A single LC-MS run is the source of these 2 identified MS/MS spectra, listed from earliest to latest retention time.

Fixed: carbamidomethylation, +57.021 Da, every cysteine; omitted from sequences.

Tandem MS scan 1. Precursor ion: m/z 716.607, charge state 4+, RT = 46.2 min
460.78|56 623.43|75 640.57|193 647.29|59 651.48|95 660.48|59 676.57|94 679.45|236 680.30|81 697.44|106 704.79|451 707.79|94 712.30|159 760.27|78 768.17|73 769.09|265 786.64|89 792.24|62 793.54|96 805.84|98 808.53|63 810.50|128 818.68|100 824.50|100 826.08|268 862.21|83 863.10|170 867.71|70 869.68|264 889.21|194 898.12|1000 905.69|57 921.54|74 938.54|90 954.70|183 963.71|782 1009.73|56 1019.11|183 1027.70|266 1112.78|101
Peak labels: y13++ at 676.57, y14++ at 704.79, y15++ at 769.09, y16++ at 826.08, y17++ at 869.68, y18++ at 898.12, y19++ at 963.71, y20++ at 1027.70, y22++ at 1112.78, b6+ at 640.57, b7+ at 697.44, b8+ at 810.50, b9+ at 938.54, b6-NH3+ at 623.43, b8-NH3+ at 793.54, b9-NH3+ at 921.54, p-H2O++++ at 712.30
First choice: QGKNVIGLQMGSNQGASQAGMTGYGRPR, good, 90%
Molecular formula: C117H195N41O39S2 | Theoretical neutral mass: 2862.3977 Da | Backbone bonds with an ion: 10 of 27 | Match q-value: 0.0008 | Residues whose order the peaks leave open: Q1-I6, A16-R28

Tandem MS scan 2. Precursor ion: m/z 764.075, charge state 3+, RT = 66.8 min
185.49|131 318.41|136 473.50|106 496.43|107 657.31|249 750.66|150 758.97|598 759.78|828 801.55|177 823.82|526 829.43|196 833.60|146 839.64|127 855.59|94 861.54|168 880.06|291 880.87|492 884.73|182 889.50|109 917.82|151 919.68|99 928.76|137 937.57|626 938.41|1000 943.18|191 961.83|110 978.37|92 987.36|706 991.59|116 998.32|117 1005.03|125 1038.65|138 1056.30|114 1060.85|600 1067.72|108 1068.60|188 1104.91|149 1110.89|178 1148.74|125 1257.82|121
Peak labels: y8+ at 991.59, y8++ at 496.43, y13++ at 758.97, y14++ at 823.82, y15++ at 880.06, y16++ at 937.57, y17++ at 987.36, y18++ at 1060.85, b3+ at 318.41, b17-H2O++ at 919.68, b17++ or y16-H2O++ at 928.76
First choice: AVFVDLEPTVIDEIRTGPYR, good, 90%
Molecular formula: C104H164N26O32 | Theoretical neutral mass: 2289.2005 Da | Backbone bonds with an ion: 7 of 19 | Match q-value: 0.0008 | Residues whose order the peaks leave open: A1-V2, P8-D12, E13-R20

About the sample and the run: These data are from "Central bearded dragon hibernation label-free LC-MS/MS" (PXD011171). The sample was prepared from Pogona vitticeps. Digestion: trypsin. Analysis was carried out on Orbitrap Fusion Lumos. Expect fragment mass errors of up to 0.5 m/z.